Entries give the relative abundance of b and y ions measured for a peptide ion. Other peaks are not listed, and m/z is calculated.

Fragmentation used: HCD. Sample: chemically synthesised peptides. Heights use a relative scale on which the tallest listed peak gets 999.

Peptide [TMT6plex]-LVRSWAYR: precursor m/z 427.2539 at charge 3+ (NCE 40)
175.12 999 y1
299.72 120 b3^2
338.18 120 y2
343.25 460 b1
409.22 320 y3
419.72 30 y6^2
436.27 80 b5^2
442.32 210 b2
469.25 70 y7^2
471.79 60 b6^2
553.32 60 b7^2
595.30 160 y4
682.33 230 y5

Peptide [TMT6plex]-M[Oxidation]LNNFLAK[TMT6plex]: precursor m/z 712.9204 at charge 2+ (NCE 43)
376.28 999 y1
377.21 300 b1
447.31 949 y2
490.29 40 b2
560.40 539 y3
604.33 30 b3
707.47 280 y4
718.38 60 b4
821.51 190 y5
865.44 40 b5
935.55 180 y6
978.53 20 b6
1048.64 120 y7

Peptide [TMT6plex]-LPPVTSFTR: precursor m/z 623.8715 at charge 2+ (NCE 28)
175.12 60 y1
343.25 999 b1
404.22 10 y7^2
440.31 30 b2
452.75 260 y8^2
611.31 10 y5
636.43 30 b4
737.48 10 b5
807.44 30 y7
824.51 20 b6
904.49 629 y8
971.58 20 b7
1072.62 20 b8

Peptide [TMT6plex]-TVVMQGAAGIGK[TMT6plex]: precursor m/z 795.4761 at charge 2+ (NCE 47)
331.22 999 b1
376.28 150 y1
430.29 789 b2
433.30 320 y2
529.35 450 b3
546.38 60 y3
603.40 90 y4
660.40 120 b4
674.44 70 y5
745.48 20 y6
788.45 60 b5
802.50 50 y7
845.48 70 b6
916.51 30 b7
987.55 20 b8
1044.57 20 b9

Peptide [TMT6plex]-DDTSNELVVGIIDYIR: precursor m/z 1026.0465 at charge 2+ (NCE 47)
175.12 999 y1
288.20 130 y2
345.20 450 b1
451.27 699 y3
460.22 809 b2
561.27 190 b3
566.29 70 y4
648.30 140 b4
762.35 360 b5
891.39 609 b6
1004.47 150 b7
1103.54 60 b8

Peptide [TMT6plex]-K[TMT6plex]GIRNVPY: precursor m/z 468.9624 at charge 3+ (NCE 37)
182.08 33 y1
279.13 999 y2
294.22 49 b1^2
322.73 65 b2^2
379.27 180 b3^2
457.32 131 b4^2
514.34 344 b5^2
563.88 131 b6^2
648.35 33 y5
757.53 33 b3
761.43 33 y6
818.45 131 y7

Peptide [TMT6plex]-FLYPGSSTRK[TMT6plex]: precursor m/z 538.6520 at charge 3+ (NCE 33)
266.69 60 y2^2
317.22 100 y3^2
360.73 90 y4^2
376.28 490 y1
377.24 470 b1
404.25 80 y5^2
432.76 20 y6^2
481.29 649 y7^2
490.32 709 b2
562.82 649 y8^2
619.36 739 y9^2
653.39 999 b3
807.46 190 b5
864.51 30 y6
894.49 80 b6
961.56 260 y7
981.52 40 b7
1124.63 40 y8

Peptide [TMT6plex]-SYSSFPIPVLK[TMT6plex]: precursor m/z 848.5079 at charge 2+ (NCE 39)
317.20 340 b1
376.28 619 y1
480.27 180 b2
489.36 410 y2
567.30 220 b3
588.43 40 y3
654.33 420 b4
685.48 999 y4
798.57 40 y5
801.40 450 b5
895.62 260 y6
898.45 100 b6
1011.53 190 b7
1042.69 40 y7
1129.72 20 y8
1207.66 30 b9
1216.75 20 y9
1320.74 10 b10

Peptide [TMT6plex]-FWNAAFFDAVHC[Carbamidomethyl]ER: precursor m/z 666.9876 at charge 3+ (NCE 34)
175.12 120 y1
301.13 310 y4^2
304.16 50 y2
350.66 90 y5^2
377.24 120 b1
386.18 90 y6^2
443.70 100 y7^2
464.19 280 y3
517.23 160 y8^2
563.32 80 b2
590.76 80 y9^2
601.25 519 y4
677.36 500 b3
700.32 270 y5
748.40 559 b4
771.36 340 y6
819.44 999 b5
886.38 480 y7
966.50 330 b6
1033.45 390 y8
1180.52 200 y9
1228.60 70 b8
1251.56 50 y10
1299.64 80 b9